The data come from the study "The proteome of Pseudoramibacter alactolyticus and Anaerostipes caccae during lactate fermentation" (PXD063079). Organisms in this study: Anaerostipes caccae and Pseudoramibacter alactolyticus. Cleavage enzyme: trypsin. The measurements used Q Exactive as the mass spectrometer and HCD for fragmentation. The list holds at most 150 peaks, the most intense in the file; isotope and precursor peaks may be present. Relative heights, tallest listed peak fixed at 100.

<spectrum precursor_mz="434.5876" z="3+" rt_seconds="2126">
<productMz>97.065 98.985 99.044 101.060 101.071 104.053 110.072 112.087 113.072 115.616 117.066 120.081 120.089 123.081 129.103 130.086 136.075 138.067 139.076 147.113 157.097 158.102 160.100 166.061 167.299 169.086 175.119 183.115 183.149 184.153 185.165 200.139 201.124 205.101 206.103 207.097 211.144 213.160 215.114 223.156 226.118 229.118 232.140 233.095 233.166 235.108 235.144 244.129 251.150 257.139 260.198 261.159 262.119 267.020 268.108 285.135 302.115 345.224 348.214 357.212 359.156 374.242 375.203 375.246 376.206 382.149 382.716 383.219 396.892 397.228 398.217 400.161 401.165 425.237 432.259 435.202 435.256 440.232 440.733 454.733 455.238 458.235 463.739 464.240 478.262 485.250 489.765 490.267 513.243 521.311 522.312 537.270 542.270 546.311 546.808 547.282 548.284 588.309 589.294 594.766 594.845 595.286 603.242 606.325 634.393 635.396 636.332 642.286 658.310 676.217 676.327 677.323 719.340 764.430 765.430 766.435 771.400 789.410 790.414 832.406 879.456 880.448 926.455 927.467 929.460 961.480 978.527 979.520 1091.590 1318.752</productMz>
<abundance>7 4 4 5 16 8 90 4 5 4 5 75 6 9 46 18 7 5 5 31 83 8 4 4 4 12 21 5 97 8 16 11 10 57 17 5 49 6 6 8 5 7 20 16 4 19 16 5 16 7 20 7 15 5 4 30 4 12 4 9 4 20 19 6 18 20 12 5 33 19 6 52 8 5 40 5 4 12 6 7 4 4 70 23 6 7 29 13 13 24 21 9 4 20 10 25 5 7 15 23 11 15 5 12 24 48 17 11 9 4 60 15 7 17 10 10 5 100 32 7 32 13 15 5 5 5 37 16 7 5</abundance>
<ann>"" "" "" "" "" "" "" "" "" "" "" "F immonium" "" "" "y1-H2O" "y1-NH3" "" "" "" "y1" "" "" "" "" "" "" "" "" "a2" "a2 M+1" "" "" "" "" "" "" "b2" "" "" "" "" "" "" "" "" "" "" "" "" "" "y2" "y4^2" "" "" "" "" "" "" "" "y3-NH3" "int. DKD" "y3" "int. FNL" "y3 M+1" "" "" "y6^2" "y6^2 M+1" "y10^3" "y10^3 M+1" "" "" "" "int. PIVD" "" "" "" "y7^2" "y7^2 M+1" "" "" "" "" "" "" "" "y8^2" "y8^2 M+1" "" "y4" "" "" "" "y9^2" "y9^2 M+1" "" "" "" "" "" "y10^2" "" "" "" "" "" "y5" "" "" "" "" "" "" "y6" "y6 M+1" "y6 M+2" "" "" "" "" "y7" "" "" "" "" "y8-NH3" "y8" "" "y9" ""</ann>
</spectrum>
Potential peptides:
  LPIVDKDFNLK [very high]
Precursor mass error: +1.4 ppm | Bonds covered: 10 of 10 | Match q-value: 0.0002 | Protein: Inosine-5'-monophosphate dehydrogenase (guaB, B0MGB3) | Protein positions: 181-191 | Protein's organism: Anaerostipes caccae | Observed mass: 1300.741 Da